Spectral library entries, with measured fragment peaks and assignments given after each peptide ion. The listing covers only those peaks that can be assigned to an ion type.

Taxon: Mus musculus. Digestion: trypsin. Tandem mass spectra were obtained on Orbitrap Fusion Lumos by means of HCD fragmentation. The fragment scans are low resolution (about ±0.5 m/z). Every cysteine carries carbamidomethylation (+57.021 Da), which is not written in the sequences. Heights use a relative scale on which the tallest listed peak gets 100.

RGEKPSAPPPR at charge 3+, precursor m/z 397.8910
129.1 : 40 (a1) / 157.1 : 19 (y1-H2O) / 175.1 : 25 (y1) / 233.8 : 37 (y4++) / 269.2 : 12 (y5++) / 272.2 : 15 (y2) / 343.1 : 25 (b3) / 351.1 : 11 (y3-H2O) / 352.2 : 20 (y3-NH3 or y7-H2O++) / 369.2 : 50 (y3) /
449.2 : 10 (y4-NH3) / 466.2 : 100 (y4) / 467.2 : 23 (y4 iso1) / 471.3 : 39 (b4) / 472.2 : 10 (b4 iso1) / 537.2 : 29 (y5) / 568.2 : 11 (b5) / 624.3 : 28 (y6) / 625.2 : 9 (y6 iso1) / 726.4 : 10 (b7)
Conf.: 0.99

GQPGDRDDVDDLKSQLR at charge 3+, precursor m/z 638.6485
169.0 : 9 (b2-NH3) / 175.1 : 3 (y1) / 186.1 : 15 (b2) / 372.8 : 12 (y6++) / 503.3 : 13 (y4) / 504.2 : 3 (y4 iso1) / 577.2 : 42 (y15+++) / 632.8 : 9 (precursor-H2O+++) / 730.6 : 4 (y12++) / 744.5 : 6 (y6) /
816.6 : 5 (y14++) / 865.2 : 100 (y15++)
Conf.: 0.99

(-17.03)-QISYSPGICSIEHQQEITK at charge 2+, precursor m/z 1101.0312
110.1 : 16 (immonium H) / 129.0 : 18 (y1-H2O) / 136.2 : 48 (immonium Y) / 147.1 : 100 (y1) / 248.1 : 21 (y2) / 361.1 : 27 (y3) / 457.1 : 22 (b4-H2O) / 544.2 : 22 (b5-H2O) / 562.1 : 31 (b5) / 686.8 : 28 (y11++) /
716.4 : 20 (b7) / 746.2 : 21 (y6) / 820.3 : 79 (y14++) / 864.3 : 45 (y15++) / 883.4 : 35 (y7) / 1639.6 : 19 (y14)
Conf.: 0.99